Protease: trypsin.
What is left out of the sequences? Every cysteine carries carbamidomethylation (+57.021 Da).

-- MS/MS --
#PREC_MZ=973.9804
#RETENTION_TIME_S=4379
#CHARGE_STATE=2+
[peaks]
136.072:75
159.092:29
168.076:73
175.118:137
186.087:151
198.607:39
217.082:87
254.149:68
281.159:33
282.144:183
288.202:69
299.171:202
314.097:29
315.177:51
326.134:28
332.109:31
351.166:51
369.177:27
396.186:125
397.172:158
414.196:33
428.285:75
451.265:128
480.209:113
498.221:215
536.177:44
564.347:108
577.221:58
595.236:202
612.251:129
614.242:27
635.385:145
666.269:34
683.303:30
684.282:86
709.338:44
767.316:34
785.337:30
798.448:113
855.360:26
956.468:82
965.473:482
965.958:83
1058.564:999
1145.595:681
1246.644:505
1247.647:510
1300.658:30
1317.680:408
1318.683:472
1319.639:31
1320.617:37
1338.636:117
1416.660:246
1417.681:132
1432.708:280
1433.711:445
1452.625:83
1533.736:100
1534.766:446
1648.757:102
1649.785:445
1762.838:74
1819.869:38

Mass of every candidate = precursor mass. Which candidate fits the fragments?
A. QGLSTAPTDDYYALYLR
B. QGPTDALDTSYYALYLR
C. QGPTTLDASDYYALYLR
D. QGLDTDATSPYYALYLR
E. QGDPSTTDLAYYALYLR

QGLDTDATSPYYALYLR, listed as D.

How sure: 99%
Annotation: {"y1": 175.12, "y2": 288.20, "y3": 451.27, "y4": 564.35, "y5": 635.39, "y6": 798.45, "y8": 1058.56, "y9": 1145.60, "y10": 1246.64, "y11": 1317.68, "y12": 1432.71, "b2": 186.09, "b3": 299.17, "b4": 414.20, "y11-NH3": 1300.66, "b2-H2O": 168.08, "b3-H2O": 281.16, "b3-NH3": 282.14, "b4-H2O": 396.19, "b4-NH3": 397.17, "b5-NH3": 498.22, "b7-H2O": 683.30, "b7-NH3": 684.28, "internal-DT": 217.08, "internal-DTD-H2O": 314.10, "internal-DTD": 332.11, "y10 13C": 1247.65, "y11 13C": 1318.68, "y12 13C": 1433.71}